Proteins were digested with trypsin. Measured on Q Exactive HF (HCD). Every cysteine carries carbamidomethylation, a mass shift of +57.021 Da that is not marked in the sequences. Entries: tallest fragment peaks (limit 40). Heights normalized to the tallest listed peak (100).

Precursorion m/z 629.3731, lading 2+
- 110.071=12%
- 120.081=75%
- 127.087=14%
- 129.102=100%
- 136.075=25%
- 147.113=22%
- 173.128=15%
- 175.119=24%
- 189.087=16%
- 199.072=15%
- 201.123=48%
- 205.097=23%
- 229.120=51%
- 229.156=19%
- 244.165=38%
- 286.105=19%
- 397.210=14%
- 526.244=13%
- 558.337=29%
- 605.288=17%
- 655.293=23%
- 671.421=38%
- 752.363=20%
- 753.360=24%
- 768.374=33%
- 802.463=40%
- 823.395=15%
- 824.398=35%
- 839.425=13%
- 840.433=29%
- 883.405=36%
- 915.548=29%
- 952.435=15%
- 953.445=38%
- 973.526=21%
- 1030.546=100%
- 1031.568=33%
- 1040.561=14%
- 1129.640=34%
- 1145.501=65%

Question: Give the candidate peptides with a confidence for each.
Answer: KVDLMLGVNLR
Posterior probability: 99%

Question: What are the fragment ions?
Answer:
- y1 +R, 175.12
- y5, 558.34
- y6 +L, 671.42
- y7 +M, 802.46
- y8 +L, 915.55
- y10 +VD, 1129.64
Likely also present: IDFDLEEYSK (2+, m/z 629.79): y1 147.11, b2 229.12, y3 397.21, y5 655.29, y6 768.37, y7 883.41, y9 1145.50